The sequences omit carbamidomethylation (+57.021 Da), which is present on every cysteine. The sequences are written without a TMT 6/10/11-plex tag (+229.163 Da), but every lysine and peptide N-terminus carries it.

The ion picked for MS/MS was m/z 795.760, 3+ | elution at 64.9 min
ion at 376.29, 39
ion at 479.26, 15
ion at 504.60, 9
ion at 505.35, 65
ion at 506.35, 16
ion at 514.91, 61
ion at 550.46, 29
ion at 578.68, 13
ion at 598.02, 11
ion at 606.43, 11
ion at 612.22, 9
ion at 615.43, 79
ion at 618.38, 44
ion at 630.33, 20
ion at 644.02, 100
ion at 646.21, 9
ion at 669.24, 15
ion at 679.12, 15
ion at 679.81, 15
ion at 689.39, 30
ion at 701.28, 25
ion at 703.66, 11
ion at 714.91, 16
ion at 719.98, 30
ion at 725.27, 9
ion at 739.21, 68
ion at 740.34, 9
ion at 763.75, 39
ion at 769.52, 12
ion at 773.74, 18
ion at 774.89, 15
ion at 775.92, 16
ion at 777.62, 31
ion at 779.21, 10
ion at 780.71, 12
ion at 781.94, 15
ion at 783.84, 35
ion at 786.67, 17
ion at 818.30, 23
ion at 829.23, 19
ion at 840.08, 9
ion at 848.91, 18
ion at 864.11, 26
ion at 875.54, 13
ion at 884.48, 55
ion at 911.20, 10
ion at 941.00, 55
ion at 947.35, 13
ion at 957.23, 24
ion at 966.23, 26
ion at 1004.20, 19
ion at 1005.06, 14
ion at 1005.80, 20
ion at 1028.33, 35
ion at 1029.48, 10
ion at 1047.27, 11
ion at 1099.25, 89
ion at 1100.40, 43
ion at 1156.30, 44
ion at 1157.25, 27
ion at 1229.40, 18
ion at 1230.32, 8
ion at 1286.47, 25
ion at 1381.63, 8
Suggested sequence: EGTLAQQAAGPQGEEALEK
Estimated confidence: very high, 99%
Chemical formula: C96[13C]8H171N25[15N]2O36 | Calculated mass: 2384.2589 Da | Matched intensity: 66% | Bond coverage: 14 of 18 | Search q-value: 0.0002 | Precursor neutral mass: 2384.258 Da | Order not fixed by the main ion series: E1-L4, P11-Q12
Assigned peaks:
ion at 376.29, 39 = y1+
ion at 479.26, 15 = unassigned
ion at 504.60, 9 = unassigned
ion at 505.35, 65 = y2+
ion at 506.35, 16 = y2+ iso1
ion at 514.91, 61 = unassigned
ion at 550.46, 29 = b9++
ion at 578.68, 13 = b10++
ion at 598.02, 11 = unassigned
ion at 606.43, 11 = unassigned
ion at 612.22, 9 = b4-H2O+
ion at 615.43, 79 = y9++
ion at 618.38, 44 = y3+
ion at 630.33, 20 = b4+
ion at 644.02, 100 = y10++
ion at 646.21, 9 = unassigned
ion at 669.24, 15 = unassigned
ion at 679.12, 15 = y11++
ion at 679.81, 15 = unassigned
ion at 689.39, 30 = y4+
ion at 701.28, 25 = b5+
ion at 703.66, 11 = unassigned
ion at 714.91, 16 = y12++
ion at 719.98, 30 = b13++
ion at 725.27, 9 = unassigned
ion at 739.21, 68 = unassigned
ion at 740.34, 9 = unassigned
ion at 763.75, 39 = unassigned
ion at 769.52, 12 = unassigned
ion at 773.74, 18 = unassigned
ion at 774.89, 15 = unassigned
ion at 775.92, 16 = unassigned
ion at 777.62, 31 = unassigned
ion at 779.21, 10 = y13++
ion at 780.71, 12 = unassigned
ion at 781.94, 15 = unassigned
ion at 783.84, 35 = unassigned
ion at 786.67, 17 = unassigned
ion at 818.30, 23 = y5+
ion at 829.23, 19 = b6+
ion at 840.08, 9 = unassigned
ion at 848.91, 18 = b15++
ion at 864.11, 26 = unassigned
ion at 875.54, 13 = unassigned
ion at 884.48, 55 = b16++
ion at 911.20, 10 = unassigned
ion at 941.00, 55 = b17++
ion at 947.35, 13 = y6+
ion at 957.23, 24 = b7+
ion at 966.23, 26 = unassigned
ion at 1004.20, 19 = y7+
ion at 1005.06, 14 = y7+ iso1
ion at 1005.80, 20 = unassigned
ion at 1028.33, 35 = b8+
ion at 1029.48, 10 = b8+ iso1
ion at 1047.27, 11 = unassigned
ion at 1099.25, 89 = b9+
ion at 1100.40, 43 = b9+ iso1
ion at 1156.30, 44 = b10+
ion at 1157.25, 27 = b10+ iso1
ion at 1229.40, 18 = y9+
ion at 1230.32, 8 = y9+ iso1
ion at 1286.47, 25 = y10+
ion at 1381.63, 8 = b12+

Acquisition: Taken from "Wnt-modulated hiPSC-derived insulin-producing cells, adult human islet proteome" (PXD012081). Species sampled: Homo sapiens. Sample conditions: run type: fraction series; material: hiPSC-derived pancreatic endocrine cells and adult pancreatic islets (mixed in TMT pool); extract: basic pH reversed-phase peptide fraction. Digestion protease: trypsin. Fragmentation by CID; spectra measured on Orbitrap Fusion. Fragment m/z values are accurate only to about 0.5.